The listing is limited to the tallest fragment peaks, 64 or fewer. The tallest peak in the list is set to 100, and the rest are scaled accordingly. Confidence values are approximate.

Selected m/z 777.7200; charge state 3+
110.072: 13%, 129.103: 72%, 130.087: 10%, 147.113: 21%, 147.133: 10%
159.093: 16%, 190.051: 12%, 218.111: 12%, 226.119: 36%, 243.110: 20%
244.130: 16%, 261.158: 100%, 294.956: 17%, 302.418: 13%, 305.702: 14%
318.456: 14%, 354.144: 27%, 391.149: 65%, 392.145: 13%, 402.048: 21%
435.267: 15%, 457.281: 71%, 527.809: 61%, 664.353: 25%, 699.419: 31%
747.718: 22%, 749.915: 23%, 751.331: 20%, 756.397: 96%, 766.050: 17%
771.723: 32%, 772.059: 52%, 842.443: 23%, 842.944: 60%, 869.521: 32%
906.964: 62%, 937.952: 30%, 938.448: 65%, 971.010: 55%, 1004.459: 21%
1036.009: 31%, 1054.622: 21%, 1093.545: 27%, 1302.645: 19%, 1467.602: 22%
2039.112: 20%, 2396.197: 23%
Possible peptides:
* M[Oxidation]GWKEGEGLGSEGQGIKNPVNK: 0.90
Modifications: oxidation on M1
Matched intensity: 63%
Stretches of unproven order: M1-W3, G6-L9, G10-E12, G13-Q14, G15-I16, K17-N18, P19-V20
Interpreted peaks:
110.072: 13% unknown, 129.103: 72% y1-H2O, 130.087: 10% y1-NH3, 147.113: 21% y1, 147.133: 10% unknown
159.093: 16% immonium W, 190.051: 12% unknown, 218.111: 12% unknown, 226.119: 36% unknown, 243.110: 20% int. GQG
244.130: 16% y2-NH3, 261.158: 100% y2, 294.956: 17% unknown, 302.418: 13% unknown, 305.702: 14% unknown
318.456: 14% unknown, 354.144: 27% unknown, 391.149: 65% b3, 392.145: 13% unknown, 402.048: 21% unknown
435.267: 15% y8^2, 457.281: 71% y4, 527.809: 61% y10^2, 664.353: 25% y13^2, 699.419: 31% y6
747.718: 22% unknown, 749.915: 23% unknown, 751.331: 20% b15-H2O^2, 756.397: 96% unknown, 766.050: 17% unknown
771.723: 32% precursor-H2O^3, 772.059: 52% precursor-H2O^3 isotope, 842.443: 23% y17^2, 842.944: 60% unknown, 869.521: 32% y8
906.964: 62% y18^2, 937.952: 30% b18^2, 938.448: 65% b18^2 isotope, 971.010: 55% y19^2, 1004.459: 21% b9
1036.009: 31% b20^2, 1054.622: 21% unknown, 1093.545: 27% unknown, 1302.645: 19% unknown, 1467.602: 22% unknown
2039.112: 20% unknown, 2396.197: 23% unknown

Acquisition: The biological source of the sample is Homo sapiens. The digesting enzyme was trypsin. The fragmentation method was HCD.